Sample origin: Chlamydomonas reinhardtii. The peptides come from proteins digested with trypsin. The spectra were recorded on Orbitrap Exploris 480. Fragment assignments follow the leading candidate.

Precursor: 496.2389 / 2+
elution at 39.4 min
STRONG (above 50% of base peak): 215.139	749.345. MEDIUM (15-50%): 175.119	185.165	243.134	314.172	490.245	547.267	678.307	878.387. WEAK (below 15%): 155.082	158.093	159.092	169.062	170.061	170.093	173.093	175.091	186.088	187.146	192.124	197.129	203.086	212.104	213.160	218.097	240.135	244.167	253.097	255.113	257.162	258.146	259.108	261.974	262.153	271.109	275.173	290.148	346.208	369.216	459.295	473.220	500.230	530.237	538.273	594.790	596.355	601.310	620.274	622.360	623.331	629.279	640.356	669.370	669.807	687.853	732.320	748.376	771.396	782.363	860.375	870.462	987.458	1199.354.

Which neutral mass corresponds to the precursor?
The expression (m/z − 1.00728) × 2 evaluates to 990.463 Da.

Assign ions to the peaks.
175.119 = y1 +R | 262.153 = y2 +S | 490.245 = y4 +PM | 547.267 = y5 +G | 678.307 = y6 +M | 749.345 = y7 +A | 878.387 = y8 +E | 243.134 = b2 +LE | 314.172 = b3 +A | 158.093 = y1-NH3 | 473.220 = y4-NH3 | 530.237 = y5-NH3 | 732.320 = y7-NH3 | 860.375 = y8-H2O | 215.139 = a2 | 155.082 = internal-GP | 175.091 = internal-AM-CO | 203.086 = internal-AM

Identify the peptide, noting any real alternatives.
LEAMGPMSR
Probability correct: 0.99
Next best: nothing close